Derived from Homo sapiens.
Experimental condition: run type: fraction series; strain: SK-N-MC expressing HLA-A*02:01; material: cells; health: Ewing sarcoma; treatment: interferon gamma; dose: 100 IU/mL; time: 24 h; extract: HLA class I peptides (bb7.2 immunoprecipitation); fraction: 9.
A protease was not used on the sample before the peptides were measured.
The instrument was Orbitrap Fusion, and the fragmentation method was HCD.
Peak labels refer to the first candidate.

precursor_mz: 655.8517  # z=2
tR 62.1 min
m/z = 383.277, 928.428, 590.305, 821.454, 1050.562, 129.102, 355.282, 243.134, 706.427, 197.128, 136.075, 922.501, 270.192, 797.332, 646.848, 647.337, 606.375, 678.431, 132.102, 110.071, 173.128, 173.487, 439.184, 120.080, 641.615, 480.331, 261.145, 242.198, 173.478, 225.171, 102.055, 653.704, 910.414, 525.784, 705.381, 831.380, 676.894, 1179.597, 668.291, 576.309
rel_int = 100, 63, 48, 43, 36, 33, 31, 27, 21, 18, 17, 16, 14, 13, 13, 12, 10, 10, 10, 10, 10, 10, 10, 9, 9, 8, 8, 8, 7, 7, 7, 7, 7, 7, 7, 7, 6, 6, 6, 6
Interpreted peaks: 132.102 (y1); 261.145 (y2); 831.380 (y7); 928.428 (y8); 270.192 (b2); 383.277 (b3); 480.331 (b4); 706.427 (b6); 821.454 (b7); 922.501 (b8); 1050.562 (b9); 525.784 (b9^2); 1179.597 (b10); 590.305 (b10^2); 243.134 (y2-H2O); 910.414 (y8-H2O); 242.198 (a2); 355.282 (a3); 678.431 (a6); 646.848 (p-H2O^2); 647.337 (p-NH3^2); 439.184 (internal PPED); 668.291 (internal PPEDTQ); 102.055 (Imm-E)
ID: RLLPPEDTQEL (99%)
PTMs: none
Chemical formula: C57H95N15O20
Precursor mass error: +0.8 ppm
Matched intensity: 74%
Taxon: Homo sapiens